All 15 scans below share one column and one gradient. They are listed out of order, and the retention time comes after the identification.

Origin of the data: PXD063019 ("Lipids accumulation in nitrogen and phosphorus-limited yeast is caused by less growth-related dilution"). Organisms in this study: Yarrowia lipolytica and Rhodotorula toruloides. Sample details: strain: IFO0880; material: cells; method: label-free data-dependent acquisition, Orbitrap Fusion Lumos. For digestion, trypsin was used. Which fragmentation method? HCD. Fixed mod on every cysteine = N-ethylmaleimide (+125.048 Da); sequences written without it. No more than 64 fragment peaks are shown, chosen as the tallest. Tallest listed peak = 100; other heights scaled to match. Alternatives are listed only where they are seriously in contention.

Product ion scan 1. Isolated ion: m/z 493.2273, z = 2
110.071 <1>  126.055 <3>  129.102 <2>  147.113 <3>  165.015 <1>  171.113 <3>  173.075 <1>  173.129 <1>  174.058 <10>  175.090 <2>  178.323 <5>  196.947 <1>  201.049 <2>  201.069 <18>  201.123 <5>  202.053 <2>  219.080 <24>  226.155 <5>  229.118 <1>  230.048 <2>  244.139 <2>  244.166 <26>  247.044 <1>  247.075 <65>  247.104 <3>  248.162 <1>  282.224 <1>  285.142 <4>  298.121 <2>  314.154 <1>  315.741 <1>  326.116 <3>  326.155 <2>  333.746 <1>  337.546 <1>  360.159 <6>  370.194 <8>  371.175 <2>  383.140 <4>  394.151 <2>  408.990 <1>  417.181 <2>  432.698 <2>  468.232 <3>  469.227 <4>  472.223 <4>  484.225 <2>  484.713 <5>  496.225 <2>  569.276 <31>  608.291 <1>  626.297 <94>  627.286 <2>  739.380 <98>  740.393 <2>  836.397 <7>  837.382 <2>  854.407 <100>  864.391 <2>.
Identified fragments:
147.113,y1
244.166,y2
472.223,y3
569.276,y4
285.142,y4(2+)
626.297,y5
739.380,y6
370.194,y6(2+)
854.407,y7
247.075,b2
360.159,b3
417.181,b4
129.102,y1-H2O
226.155,y2-H2O
836.397,y7-H2O
837.382,y7-NH3
496.225,b5-H2O
219.080,a2
484.225,p-H2O(2+)
484.713,p-NH3(2+)
171.113,int LG
201.123,int DL-CO
229.118,int DL
298.121,int PC-CO
326.116,int PC
383.140,int GPC
Likeliest peptide: MDLGPCPK (confidence 0.99)
Elution time: 49.4 minutes

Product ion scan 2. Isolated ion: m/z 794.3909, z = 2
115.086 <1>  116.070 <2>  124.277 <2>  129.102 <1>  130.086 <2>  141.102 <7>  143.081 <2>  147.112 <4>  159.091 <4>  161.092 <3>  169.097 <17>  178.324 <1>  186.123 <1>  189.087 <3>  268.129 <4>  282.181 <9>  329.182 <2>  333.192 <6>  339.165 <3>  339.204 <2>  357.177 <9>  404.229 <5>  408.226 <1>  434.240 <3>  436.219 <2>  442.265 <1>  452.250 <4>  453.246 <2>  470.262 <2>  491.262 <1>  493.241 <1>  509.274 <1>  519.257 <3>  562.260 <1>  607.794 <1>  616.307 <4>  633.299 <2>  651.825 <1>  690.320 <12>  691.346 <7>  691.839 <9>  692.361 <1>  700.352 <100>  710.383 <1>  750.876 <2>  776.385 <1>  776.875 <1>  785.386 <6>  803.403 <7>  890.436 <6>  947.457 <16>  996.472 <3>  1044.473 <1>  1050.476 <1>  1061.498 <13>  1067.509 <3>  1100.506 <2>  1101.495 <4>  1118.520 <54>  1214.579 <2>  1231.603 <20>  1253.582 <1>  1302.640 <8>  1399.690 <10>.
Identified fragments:
147.112,y1
333.192,y2
404.229,y3
519.257,y4
633.299,y5
690.320,y6
803.403,y7
890.436,y8
947.457,y9
1061.498,y10
1118.520,y11
1231.603,y12
616.307,y12(2+)
1302.640,y13
651.825,y13(2+)
1399.690,y14
700.352,y14(2+)
750.876,y15(2+)
189.087,b2
357.177,b4
470.262,b5
785.386,b9
129.102,y1-H2O
130.086,y1-NH3
1044.473,y10-NH3
1100.506,y11-H2O
1101.495,y11-NH3
1214.579,y12-NH3
607.794,y12-NH3(2+)
691.346,y14-H2O(2+)
691.839,y14-NH3(2+)
268.129,b3-H2O
339.165,b4-H2O
452.250,b5-H2O
509.274,b6-H2O
161.092,a2
329.182,a4
442.265,a5
141.102,int PA-CO
169.097,int PA
282.181,int PAL
339.204,int PALG
453.246,int PALGN
159.091,W immonium
Likeliest peptide: STPALGNGSLGNDAWK (confidence 0.99)
Elution time: 52.3 minutes

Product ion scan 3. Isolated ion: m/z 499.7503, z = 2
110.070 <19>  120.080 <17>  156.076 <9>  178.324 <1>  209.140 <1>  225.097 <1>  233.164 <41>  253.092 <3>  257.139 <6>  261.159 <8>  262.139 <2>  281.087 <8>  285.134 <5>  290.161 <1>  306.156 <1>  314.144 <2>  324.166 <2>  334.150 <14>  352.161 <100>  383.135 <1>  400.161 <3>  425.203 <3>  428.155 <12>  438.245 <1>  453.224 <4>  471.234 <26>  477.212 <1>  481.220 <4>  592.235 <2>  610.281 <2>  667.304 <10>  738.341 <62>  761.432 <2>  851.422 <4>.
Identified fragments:
262.139,y2
425.203,y3
610.281,y5
667.304,y6
738.341,y7
851.422,y8
261.159,b2
233.164,a2
314.144,int AGGQ
120.080,F immonium
Likeliest peptide: FIAGGQYDK (confidence 0.99)
Elution time: 29.4 minutes

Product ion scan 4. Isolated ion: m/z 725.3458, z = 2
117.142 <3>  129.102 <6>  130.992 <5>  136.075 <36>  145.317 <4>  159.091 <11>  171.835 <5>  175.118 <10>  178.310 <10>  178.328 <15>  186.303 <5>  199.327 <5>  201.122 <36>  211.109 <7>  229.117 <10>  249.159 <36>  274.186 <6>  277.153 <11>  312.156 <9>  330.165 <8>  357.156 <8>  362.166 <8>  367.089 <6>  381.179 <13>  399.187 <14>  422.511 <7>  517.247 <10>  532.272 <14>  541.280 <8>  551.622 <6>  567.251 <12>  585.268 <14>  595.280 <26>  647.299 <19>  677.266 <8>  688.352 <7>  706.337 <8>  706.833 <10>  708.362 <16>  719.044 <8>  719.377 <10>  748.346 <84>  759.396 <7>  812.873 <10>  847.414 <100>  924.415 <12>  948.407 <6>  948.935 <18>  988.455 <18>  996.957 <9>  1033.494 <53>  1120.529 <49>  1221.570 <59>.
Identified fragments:
175.118,y1
274.186,y2
532.272,y4
647.299,y5
748.346,y6
847.414,y7
1033.494,y8
517.247,y8(2+)
1120.529,y9
1221.570,y10
229.117,b2
330.165,b3
211.109,b2-H2O
312.156,b3-H2O
399.187,b4-H2O
585.268,b5-H2O
201.122,a2
159.091,W immonium
Likeliest peptide: EVTSWVTDEEVR (confidence 0.99)
Elution time: 53.2 minutes

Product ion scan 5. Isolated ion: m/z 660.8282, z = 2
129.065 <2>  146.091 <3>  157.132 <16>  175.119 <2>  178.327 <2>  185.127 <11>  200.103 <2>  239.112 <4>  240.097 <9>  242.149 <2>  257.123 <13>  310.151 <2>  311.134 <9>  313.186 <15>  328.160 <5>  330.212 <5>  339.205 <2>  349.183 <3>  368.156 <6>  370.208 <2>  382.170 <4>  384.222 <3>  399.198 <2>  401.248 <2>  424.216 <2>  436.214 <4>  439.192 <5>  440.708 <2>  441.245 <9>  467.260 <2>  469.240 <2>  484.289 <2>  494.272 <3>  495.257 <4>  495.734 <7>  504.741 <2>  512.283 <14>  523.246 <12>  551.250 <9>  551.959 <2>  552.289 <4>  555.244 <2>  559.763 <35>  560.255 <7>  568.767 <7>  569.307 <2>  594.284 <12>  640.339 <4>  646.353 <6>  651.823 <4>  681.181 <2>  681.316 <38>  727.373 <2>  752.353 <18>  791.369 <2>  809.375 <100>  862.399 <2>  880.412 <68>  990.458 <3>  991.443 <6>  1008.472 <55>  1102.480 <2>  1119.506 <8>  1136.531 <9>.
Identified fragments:
175.119,y1
349.183,y3
436.214,y4
523.246,y5
594.284,y6
681.316,y7
752.353,y8
809.375,y9
880.412,y10
440.708,y10(2+)
1008.472,y11
504.741,y11(2+)
1136.531,y12
568.767,y12(2+)
185.127,b2
313.186,b3
441.245,b4
512.283,b5
569.307,b6
640.339,b7
727.373,b8
791.369,y9-H2O
862.399,y10-H2O
990.458,y11-H2O
991.443,y11-NH3
495.734,y11-H2O(2+)
1119.506,y12-NH3
559.763,y12-H2O(2+)
560.255,y12-NH3(2+)
424.216,b4-NH3
494.272,b5-H2O
495.257,b5-NH3
157.132,a2
484.289,a5
651.823,p-H2O(2+)
129.065,int AG
200.103,int QA
242.149,int LQ
257.123,int QQ
328.160,int QQA
370.208,int LQQ
Likeliest peptide: ALQQAGASASSSSR (confidence 0.99)
Elution time: 15.0 minutes

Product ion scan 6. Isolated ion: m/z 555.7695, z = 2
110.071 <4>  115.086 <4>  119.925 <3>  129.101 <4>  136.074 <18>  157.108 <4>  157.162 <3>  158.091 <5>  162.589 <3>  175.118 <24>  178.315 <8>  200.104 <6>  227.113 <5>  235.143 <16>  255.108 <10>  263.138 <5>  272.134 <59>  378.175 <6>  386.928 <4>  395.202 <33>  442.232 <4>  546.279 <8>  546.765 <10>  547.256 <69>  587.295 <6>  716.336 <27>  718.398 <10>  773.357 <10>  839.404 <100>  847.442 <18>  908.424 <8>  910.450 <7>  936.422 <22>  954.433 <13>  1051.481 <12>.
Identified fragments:
175.118,y1
395.202,y3
839.404,y7
954.433,y8
272.134,b2
587.295,b5
716.336,b6
773.357,b7
936.422,b8
157.108,y1-H2O
158.091,y1-NH3
378.175,y3-NH3
255.108,b2-NH3
908.424,a8
546.765,p-H2O(2+)
547.256,p-NH3(2+)
136.074,Y immonium
Likeliest peptide: RDPAFEGYR (confidence 0.99)
Elution time: 26.9 minutes

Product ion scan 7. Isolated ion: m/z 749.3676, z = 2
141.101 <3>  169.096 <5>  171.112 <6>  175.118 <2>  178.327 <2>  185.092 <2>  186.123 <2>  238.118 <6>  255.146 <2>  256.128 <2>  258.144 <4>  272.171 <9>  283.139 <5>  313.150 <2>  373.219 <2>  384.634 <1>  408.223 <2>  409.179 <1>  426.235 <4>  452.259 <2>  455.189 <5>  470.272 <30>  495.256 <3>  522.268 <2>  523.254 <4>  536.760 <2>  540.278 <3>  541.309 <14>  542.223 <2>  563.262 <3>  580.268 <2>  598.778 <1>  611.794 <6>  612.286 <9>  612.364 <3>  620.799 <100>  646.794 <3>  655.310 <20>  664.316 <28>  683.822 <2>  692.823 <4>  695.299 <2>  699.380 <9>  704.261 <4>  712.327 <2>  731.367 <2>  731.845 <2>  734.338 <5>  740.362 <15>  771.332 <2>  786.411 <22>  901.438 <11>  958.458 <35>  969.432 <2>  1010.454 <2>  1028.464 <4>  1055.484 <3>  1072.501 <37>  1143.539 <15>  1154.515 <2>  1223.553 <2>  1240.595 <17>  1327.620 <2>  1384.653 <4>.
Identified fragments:
175.118,y1
272.171,y2
373.219,y3
470.272,y4
541.309,y5
699.380,y7
786.411,y8
901.438,y9
958.458,y10
1072.501,y11
536.760,y11(2+)
1143.539,y12
1240.595,y13
620.799,y13(2+)
1327.620,y14
664.316,y14(2+)
1384.653,y15
692.823,y15(2+)
171.112,b2
258.144,b3
426.235,b5
540.278,b6
712.327,b8
1028.464,b12
255.146,y2-NH3
452.259,y4-H2O
1055.484,y11-NH3
563.262,y12-H2O(2+)
611.794,y13-H2O(2+)
612.286,y13-NH3(2+)
655.310,y14-H2O(2+)
683.822,y15-H2O(2+)
408.223,b5-H2O
522.268,b6-H2O
523.254,b6-NH3
580.268,b7-NH3
695.299,b8-NH3
1010.454,b12-H2O
740.362,p-H2O(2+)
141.101,int PA-CO
169.096,int PA
185.092,int SP
238.118,int SPA-H2O
256.128,int SPA
283.139,int PAN
313.150,int GSPA
455.189,int PANGD
542.223,int PANGDS
Likeliest peptide: IGSPANGDSSAAPTPR (confidence 0.99)
Elution time: 26.4 minutes

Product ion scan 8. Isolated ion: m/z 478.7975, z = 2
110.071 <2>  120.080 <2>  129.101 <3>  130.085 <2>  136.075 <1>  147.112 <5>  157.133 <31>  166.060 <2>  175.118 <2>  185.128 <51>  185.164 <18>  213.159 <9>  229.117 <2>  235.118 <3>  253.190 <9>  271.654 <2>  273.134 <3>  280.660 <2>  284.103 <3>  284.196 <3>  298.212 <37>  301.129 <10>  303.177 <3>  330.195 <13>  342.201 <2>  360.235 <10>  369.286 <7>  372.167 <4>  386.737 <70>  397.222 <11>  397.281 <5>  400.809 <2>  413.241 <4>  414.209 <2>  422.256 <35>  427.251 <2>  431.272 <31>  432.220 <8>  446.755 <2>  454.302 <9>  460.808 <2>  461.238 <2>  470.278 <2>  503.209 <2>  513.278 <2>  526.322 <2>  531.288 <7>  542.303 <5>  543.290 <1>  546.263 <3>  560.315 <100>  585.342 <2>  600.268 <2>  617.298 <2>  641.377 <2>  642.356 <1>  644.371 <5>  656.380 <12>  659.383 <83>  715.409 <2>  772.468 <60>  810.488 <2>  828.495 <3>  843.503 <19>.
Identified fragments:
147.112,y1
360.235,y3
431.272,y4
560.315,y5
280.660,y5(2+)
659.383,y6
330.195,y6(2+)
772.468,y7
386.737,y7(2+)
843.503,y8
422.256,y8(2+)
185.128,b2
298.212,b3
397.281,b4
526.322,b5
810.488,b8
129.101,y1-H2O
130.085,y1-NH3
542.303,y5-H2O
543.290,y5-NH3
271.654,y5-H2O(2+)
641.377,y6-H2O
642.356,y6-NH3
157.133,a2
369.286,a4
185.164,int LV-CO
213.159,int LV
229.117,int VE
284.196,int ALV
342.201,int LVE
413.241,int ALVE
414.209,int EAGR
Likeliest peptide: LALVEAGRK (confidence 0.98)
Likely co-fragmented peptide: YHAMPPLK (2+), giving b2 301.129, b3 372.167, y4 454.302, b4 503.209, y5 585.342, y6 656.380
Elution time: 29.7 minutes

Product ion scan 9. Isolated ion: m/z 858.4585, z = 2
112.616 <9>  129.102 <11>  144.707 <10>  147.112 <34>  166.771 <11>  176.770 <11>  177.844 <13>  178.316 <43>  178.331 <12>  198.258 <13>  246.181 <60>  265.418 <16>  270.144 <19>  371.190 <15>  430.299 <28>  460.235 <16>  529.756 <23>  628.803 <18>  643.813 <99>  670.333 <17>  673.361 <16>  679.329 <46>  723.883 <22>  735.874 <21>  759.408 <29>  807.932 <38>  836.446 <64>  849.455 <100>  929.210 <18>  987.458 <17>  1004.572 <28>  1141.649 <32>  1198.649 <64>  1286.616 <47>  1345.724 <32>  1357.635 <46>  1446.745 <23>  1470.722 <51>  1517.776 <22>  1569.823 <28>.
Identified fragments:
147.112,y1
246.181,y2
430.299,y4
1004.572,y9
1141.649,y10
1198.649,y11
1345.724,y12
673.361,y12(2+)
1446.745,y13
723.883,y13(2+)
759.408,y14(2+)
807.932,y15(2+)
270.144,b3
371.190,b4
987.458,b9
529.756,b10(2+)
1286.616,b12
643.813,b12(2+)
1357.635,b13
679.329,b13(2+)
1470.722,b14
735.874,b14(2+)
1569.823,b15
129.102,y1-H2O
670.333,b13-H2O(2+)
849.455,p-H2O(2+)
Likeliest peptide: TPATFGHFQALDAIVK (confidence 0.99)
Elution time: 71.5 minutes

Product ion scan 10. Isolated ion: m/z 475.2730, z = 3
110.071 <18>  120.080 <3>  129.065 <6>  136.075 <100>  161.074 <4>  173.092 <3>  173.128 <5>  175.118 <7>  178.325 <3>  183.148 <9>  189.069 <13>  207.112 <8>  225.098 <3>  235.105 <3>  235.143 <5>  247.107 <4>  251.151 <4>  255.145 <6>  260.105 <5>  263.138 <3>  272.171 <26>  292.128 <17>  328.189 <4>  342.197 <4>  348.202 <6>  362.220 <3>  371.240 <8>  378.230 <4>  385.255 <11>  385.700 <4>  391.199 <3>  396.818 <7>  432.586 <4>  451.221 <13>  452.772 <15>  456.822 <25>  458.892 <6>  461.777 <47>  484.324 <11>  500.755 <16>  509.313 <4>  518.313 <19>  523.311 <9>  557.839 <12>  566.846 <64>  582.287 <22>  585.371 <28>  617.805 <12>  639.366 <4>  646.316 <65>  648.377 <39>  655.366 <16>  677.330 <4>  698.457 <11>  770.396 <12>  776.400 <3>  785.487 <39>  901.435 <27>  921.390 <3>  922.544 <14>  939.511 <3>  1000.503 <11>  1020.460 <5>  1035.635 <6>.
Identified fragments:
175.118,y1
272.171,y2
385.255,y3
484.324,y4
585.371,y5
698.457,y6
785.487,y7
922.544,y8
461.777,y8(2+)
1035.635,y9
518.313,y9(2+)
566.846,y10(2+)
378.230,y10(3+)
648.377,y11(2+)
432.586,y11(3+)
129.065,b2
292.128,b3
255.145,y2-NH3
452.772,y8-H2O(2+)
509.313,y9-H2O(2+)
557.839,y10-H2O(2+)
639.366,y11-H2O(2+)
207.112,int AY-CO
225.098,int HS
235.105,int AY
251.151,int LH
348.202,int PLH
110.071,H immonium
136.075,Y immonium
Likeliest peptide: GAYPLHSITVIPR (confidence 0.99)
Elution time: 56.8 minutes

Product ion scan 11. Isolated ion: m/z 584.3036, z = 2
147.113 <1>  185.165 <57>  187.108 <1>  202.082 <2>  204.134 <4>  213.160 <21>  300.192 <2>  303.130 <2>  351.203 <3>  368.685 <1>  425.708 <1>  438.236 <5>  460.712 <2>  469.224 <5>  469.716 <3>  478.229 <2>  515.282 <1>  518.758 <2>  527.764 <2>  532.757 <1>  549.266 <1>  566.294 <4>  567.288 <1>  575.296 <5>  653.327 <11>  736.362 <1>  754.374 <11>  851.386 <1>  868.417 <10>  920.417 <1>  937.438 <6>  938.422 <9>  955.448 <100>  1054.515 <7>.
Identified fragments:
147.113,y1
204.134,y2
351.203,y3
438.236,y4
566.294,y5
653.327,y6
754.374,y7
868.417,y8
955.448,y9
478.229,y9(2+)
1054.515,y10
527.764,y10(2+)
213.160,b2
300.192,b3
515.282,b5
187.108,y2-NH3
549.266,y5-NH3
736.362,y7-H2O
368.685,y7-H2O(2+)
851.386,y8-NH3
425.708,y8-H2O(2+)
937.438,y9-H2O
938.422,y9-NH3
469.224,y9-H2O(2+)
469.716,y9-NH3(2+)
518.758,y10-H2O(2+)
185.165,a2
575.296,p-H2O(2+)
202.082,int SN
303.130,int SNT
Likeliest peptide: LVSNTSQSFGK (confidence 0.99)
Elution time: 26.7 minutes

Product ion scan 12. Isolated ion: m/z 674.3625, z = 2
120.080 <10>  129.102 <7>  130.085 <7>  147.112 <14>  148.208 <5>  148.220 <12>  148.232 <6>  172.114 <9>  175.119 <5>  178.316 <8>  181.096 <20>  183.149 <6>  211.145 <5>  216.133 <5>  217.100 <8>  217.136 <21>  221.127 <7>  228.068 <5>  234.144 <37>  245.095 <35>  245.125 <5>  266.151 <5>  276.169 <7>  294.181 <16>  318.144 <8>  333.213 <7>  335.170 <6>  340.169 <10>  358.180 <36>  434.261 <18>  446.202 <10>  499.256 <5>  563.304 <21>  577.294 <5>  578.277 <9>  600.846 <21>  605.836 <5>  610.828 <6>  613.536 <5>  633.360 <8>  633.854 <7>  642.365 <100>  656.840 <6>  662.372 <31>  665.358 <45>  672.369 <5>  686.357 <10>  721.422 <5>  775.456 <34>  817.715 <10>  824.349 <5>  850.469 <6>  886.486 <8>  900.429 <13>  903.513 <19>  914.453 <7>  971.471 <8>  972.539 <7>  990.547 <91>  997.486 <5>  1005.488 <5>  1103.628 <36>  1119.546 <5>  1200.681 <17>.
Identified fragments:
147.112,y1
234.144,y2
333.213,y3
434.261,y4
563.304,y5
662.372,y6
775.456,y7
903.513,y8
990.547,y9
1103.628,y10
1200.681,y11
600.846,y11(2+)
245.095,b2
358.180,b3
686.357,b6
129.102,y1-H2O
130.085,y1-NH3
216.133,y2-H2O
886.486,y8-NH3
972.539,y9-H2O
181.096,b2-CH4SO
294.181,b3-CH4SO
340.169,b3-H2O
721.422,b7-CH4SO
850.469,b8-CH4SO
217.100,a2
642.365,p-CH4SO(2+)
665.358,p-H2O(2+)
183.149,int PL-CO
211.145,int PL
Likeliest peptide: M(ox)PLSQLVETVSK (confidence 0.99)
Elution time: 63.4 minutes

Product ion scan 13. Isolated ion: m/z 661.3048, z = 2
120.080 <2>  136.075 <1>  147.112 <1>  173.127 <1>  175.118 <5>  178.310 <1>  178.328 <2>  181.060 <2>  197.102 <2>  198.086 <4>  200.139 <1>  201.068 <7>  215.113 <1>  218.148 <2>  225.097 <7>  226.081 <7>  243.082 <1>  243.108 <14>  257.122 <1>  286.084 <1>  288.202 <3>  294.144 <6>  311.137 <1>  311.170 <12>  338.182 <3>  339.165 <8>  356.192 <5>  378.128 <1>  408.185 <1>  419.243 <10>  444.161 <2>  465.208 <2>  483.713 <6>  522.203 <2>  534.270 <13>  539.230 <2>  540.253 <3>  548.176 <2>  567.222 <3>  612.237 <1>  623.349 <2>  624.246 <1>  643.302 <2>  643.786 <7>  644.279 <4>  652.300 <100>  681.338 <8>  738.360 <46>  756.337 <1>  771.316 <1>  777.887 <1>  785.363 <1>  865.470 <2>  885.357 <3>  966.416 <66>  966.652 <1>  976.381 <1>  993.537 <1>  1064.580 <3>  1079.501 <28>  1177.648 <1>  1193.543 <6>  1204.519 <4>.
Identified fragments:
175.118,y1
288.202,y2
419.243,y3
534.270,y4
681.338,y5
738.360,y6
966.416,y7
483.713,y7(2+)
1079.501,y8
540.253,y8(2+)
1193.543,y9
243.108,b2
356.192,b3
225.097,b2-H2O
226.081,b2-NH3
338.182,b3-H2O
339.165,b3-NH3
567.222,b4-NH3
624.246,b5-NH3
771.316,b6-NH3
885.357,b7-H2O
215.113,a2
652.300,p-H2O(2+)
286.084,int CG
120.080,F immonium
Likeliest peptide: QNICGFDMLR (confidence 0.99)
Elution time: 77.0 minutes

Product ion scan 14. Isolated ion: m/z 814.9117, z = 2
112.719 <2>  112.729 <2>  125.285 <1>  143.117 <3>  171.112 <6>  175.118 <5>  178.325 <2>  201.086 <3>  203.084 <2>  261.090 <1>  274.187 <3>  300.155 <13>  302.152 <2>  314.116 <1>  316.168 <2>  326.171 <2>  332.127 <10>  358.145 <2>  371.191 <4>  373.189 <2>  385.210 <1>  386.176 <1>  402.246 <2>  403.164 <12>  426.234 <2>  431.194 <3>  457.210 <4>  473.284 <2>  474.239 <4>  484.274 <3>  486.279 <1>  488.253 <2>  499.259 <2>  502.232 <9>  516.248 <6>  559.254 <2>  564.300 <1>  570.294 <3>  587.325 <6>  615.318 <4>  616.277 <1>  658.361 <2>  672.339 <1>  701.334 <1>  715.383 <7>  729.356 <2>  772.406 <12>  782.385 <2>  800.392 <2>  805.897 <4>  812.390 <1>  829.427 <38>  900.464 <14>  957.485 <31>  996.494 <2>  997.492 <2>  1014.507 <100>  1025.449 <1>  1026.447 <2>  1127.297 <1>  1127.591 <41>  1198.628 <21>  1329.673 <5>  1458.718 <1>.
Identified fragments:
175.118,y1
274.187,y2
402.246,y3
473.284,y4
587.325,y5
658.361,y6
715.383,y7
772.406,y8
829.427,y9
900.464,y10
957.485,y11
1014.507,y12
1127.591,y13
564.300,y13(2+)
1198.628,y14
1329.673,y15
1458.718,y16
171.112,b2
300.155,b3
431.194,b4
502.232,b5
615.318,b6
672.339,b7
729.356,b8
800.392,b9
570.294,y5-NH3
782.385,b9-H2O
143.117,a2
474.239,a5
805.897,p-H2O(2+)
201.086,int AE
203.084,int MA
261.090,int EM
314.116,int AEM-H2O
316.168,int MAL
332.127,int AEM
373.189,int MALG
403.164,int AEMA
Likeliest peptide: VAEMALGGAGGGANAQVR (confidence 0.99)
Elution time: 41.8 minutes

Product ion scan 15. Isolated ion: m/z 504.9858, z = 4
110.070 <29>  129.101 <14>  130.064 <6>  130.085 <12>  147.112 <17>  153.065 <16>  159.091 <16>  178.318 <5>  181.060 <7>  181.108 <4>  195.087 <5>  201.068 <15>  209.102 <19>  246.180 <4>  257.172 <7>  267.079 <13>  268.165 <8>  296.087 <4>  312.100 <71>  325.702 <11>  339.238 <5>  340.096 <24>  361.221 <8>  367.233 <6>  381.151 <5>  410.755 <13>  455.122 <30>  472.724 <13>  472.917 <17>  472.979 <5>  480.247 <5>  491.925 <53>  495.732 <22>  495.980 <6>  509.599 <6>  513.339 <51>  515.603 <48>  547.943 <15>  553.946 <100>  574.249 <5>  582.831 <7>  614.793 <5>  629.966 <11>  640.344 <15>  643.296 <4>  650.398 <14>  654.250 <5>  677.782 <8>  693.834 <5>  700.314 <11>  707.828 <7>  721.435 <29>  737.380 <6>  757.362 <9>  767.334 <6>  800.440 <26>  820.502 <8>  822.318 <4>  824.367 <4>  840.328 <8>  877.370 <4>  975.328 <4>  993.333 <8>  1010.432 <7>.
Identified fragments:
147.112,y1
246.180,y2
513.339,y5
257.172,y5(2+)
650.398,y6
325.702,y6(2+)
721.435,y7
361.221,y7(2+)
820.502,y8
410.755,y8(2+)
582.831,y11(2+)
640.344,y12(2+)
472.917,y13(3+)
737.380,y14(2+)
491.925,y14(3+)
515.603,y15(3+)
553.946,y16(3+)
629.966,y17(3+)
472.724,y17(4+)
129.101,y1-H2O
130.085,y1-NH3
340.096,b2-H2O
455.122,b3-H2O
993.333,b9-H2O
877.370,b16-H2O(2+)
181.108,int AH-CO
195.087,int GH
209.102,int AH
268.165,int PGL
367.233,int PGLV
381.151,int DAGH
110.070,H immonium
159.091,W immonium
472.979,y17(4+) 13C
Likeliest peptide: ECDAGHDGTWVAHPGLVK (confidence 0.99)
Elution time: 48.5 minutes